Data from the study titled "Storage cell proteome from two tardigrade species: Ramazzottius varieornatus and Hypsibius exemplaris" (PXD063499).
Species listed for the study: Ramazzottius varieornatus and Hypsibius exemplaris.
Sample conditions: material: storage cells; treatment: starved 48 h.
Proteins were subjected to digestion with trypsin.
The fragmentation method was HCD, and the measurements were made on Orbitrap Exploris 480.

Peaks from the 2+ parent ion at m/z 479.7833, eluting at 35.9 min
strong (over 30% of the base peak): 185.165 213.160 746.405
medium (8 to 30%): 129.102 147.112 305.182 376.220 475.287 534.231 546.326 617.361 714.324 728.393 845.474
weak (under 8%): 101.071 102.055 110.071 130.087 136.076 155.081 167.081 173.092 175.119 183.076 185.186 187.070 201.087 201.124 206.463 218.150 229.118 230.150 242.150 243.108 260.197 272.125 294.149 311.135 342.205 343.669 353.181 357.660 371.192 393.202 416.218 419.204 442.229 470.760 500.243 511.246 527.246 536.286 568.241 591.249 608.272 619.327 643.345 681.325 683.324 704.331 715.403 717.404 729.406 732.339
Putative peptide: LVEAAVASAK [0.99]
PTMs: none | Calculated monoisotopic mass: 957.5495 Da | Error: +2.7 ppm | Intensity explained: 72% | Organism: Ramazzottius varieornatus | Residues whose order the peaks leave open: none
Interpreted peaks:
- 147.11: y1
- 218.15: y2
- 305.18: y3
- 376.22: y4
- 475.29: y5
- 546.33: y6
- 617.36: y7
- 746.41: y8
- 845.47: y9
- 213.16: b2
- 342.21: b3
- 129.10: y1-H2O
- 130.09: y1-NH3
- 201.12: y2-NH3
- 728.39: y8-H2O
- 185.17: a2
- 173.09: internal EA-CO
- 183.08: internal EA-H2O
- 201.09: internal EA
- 229.12: internal VE
- 242.15: internal AAV
- 272.13: internal EAA
- 371.19: internal VEAA
- 102.06: imm. E